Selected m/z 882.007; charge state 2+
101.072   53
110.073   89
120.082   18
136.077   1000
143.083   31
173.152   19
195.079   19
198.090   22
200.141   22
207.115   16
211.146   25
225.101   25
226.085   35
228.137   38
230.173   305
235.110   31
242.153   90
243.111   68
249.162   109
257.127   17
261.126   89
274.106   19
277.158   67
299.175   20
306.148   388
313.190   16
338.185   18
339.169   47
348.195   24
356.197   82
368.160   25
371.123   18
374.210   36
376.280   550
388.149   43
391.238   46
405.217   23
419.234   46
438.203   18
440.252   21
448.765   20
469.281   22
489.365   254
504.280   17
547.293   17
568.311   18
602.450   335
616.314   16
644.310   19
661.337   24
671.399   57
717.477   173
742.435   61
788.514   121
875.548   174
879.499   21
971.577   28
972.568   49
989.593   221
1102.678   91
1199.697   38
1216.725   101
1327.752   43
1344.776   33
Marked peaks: 376.280 -> y1+ +K[+229.1629]; 489.365 -> y2+ +L; 602.450 -> y3+ +L; 717.477 -> y4+ +D; 788.514 -> y5+ +A; 875.548 -> y6+ +S; 989.593 -> y7+ +N; 1102.678 -> y8+ +L; 1216.725 -> y9+ +N; 1344.776 -> y10+ +Q; 143.083 -> b2+ +AA; 306.148 -> b3+ +Y; 419.234 -> b4+ +L; 547.293 -> b5+ +Q; 661.337 -> b6+ +N; 971.577 -> y7-H2O+; 972.568 -> y7-NH3+; 1199.697 -> y9-NH3+; 1327.752 -> y10-NH3+; 644.310 -> b6-NH3+; 391.238 -> a4+; 200.141 -> int(NL-CO); 207.115 -> int(AY-CO); 228.137 -> int(NL); 235.110 -> int(AY); 242.153 -> int(LQ); 243.111 -> int(QN); 249.162 -> int(YL-CO); 274.106 -> int(SAD); 277.158 -> int(YL); 348.195 -> int(AYL); 356.197 -> int(LQN); 388.149 -> int(NSAD); 405.217 -> int(YLQ); 469.281 -> int(LQNL); 101.072 -> Q immonium; 136.077 -> Y immonium; 230.173 -> cleaved tag
Candidates: {"AAYLQNLNSADLLK[+229.1629]": "near certain, 99%"}
Chemical formula: C76[13C]4H132N19[15N]O24
Calculated monoisotopic mass: 1761.9828 Da
Intensity explained: 86%
Bonds covered: 12 of 13
Protein: Myosin-1 (Myh1, Q5SX40)
Location: 387-400
Measured neutral mass: 1761.999 Da
Stretches of unproven order: none

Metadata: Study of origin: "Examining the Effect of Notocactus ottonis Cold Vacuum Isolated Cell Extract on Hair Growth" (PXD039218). Sample details: organism: Mus musculus; material: skin; treatment: vehicle (propylene glycol, ethanol, water); time: 1 week; fraction: 4. Peptides were generated by digestion with trypsin. Mass spectrometer Q Exactive, fragmentation HCD.